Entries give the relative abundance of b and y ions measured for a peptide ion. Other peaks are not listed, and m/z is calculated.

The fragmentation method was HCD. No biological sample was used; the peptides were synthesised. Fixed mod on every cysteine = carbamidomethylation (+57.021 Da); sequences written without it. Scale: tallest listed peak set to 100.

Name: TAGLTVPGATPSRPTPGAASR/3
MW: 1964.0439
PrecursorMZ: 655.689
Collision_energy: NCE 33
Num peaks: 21
173.092 6 b2
175.119 2 y1
230.114 11 b3
343.198 2 b4
444.245 2 b5
543.314 1 b6
548.797 2 y11^2
558.299 1 y6
599.320 2 y12^2
634.839 1 y13^2
663.350 3 y14^2
704.383 2 b15^2
711.876 100 y15^2
752.910 1 b16^2
756.400 2 y8
761.410 11 y16^2
811.934 26 y17^2
868.476 2 y18^2
869.473 1 b10
896.987 12 y19^2
932.505 1 y20^2

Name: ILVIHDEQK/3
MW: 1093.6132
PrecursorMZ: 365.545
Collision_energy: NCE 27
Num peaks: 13
147.113 22 y1
227.175 16 b2
275.171 15 y2
326.244 2 b3
328.654 73 y5^2
385.196 62 y6^2
404.214 10 y3
434.730 43 y7^2
491.272 40 y8^2
519.241 38 y4
656.300 100 y5
769.384 69 y6
868.452 7 y7

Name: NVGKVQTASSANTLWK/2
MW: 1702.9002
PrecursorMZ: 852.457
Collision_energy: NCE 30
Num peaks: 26
147.113 19 y1
214.119 51 b2
271.140 4 b3
333.192 64 y2
399.235 26 b4
446.276 8 y3
498.303 70 b5
547.324 8 y4
626.362 23 b6
629.823 24 b13^2
661.367 7 y5
717.391 49 y13^2
727.410 8 b7
732.404 7 y6
745.902 100 y14^2
795.436 27 y15^2
819.436 20 y7
906.468 46 y8
977.505 34 y9
1078.553 69 y10
1206.611 79 y11
1258.639 6 b13
1305.680 86 y12
1371.723 16 b14
1433.775 5 y13
1490.796 22 y14

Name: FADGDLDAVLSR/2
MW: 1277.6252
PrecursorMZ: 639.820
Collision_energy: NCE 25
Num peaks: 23
175.119 4 y1
219.113 56 b2
262.151 16 y2
334.140 21 b3
375.235 26 y3
391.161 5 b4
474.303 13 y4
506.188 18 b5
530.767 6 y10^2
545.341 24 y5
566.286 7 y11^2
619.272 9 b6
660.367 50 y6
734.299 6 b7
773.452 35 y7
805.336 4 b8
888.479 17 y8
904.405 5 b9
945.500 36 y9
1017.489 4 b10
1060.527 100 y10
1104.521 1 b11
1131.564 17 y11

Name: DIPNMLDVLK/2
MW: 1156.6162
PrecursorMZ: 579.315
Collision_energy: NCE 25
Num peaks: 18
147.113 1 y1
229.118 5 b2
260.197 1 y2
326.171 1 b3
359.265 1 y3
416.733 1 y7^2
440.214 1 b4
465.260 100 y8^2
474.292 1 y4
521.802 1 y9^2
571.254 1 b5
587.376 1 y5
684.339 1 b6
718.417 2 y6
832.460 3 y7
898.434 1 b8
929.512 19 y8
1011.518 1 b9

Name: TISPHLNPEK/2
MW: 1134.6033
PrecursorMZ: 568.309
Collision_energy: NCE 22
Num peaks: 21
147.113 5 y1
215.139 30 b2
276.155 1 y2
302.171 20 b3
369.201 16 y6^2
373.208 8 y3
399.224 1 b4
417.727 29 y7^2
461.243 100 y8^2
487.251 6 y4
495.256 1 b9^2
517.785 4 y9^2
536.283 3 b5
600.335 4 y5
649.367 3 b6
737.394 4 y6
763.410 5 b7
834.447 30 y7
860.462 1 b8
921.479 48 y8
989.505 5 b9

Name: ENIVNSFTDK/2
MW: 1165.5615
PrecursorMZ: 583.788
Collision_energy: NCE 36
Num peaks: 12
147.113 19 y1
244.093 100 b2
262.140 33 y2
357.177 15 b3
363.187 63 y3
456.245 1 b4
510.256 26 y4
597.288 41 y5
711.331 92 y6
810.399 74 y7
923.483 16 y8
1037.526 1 y9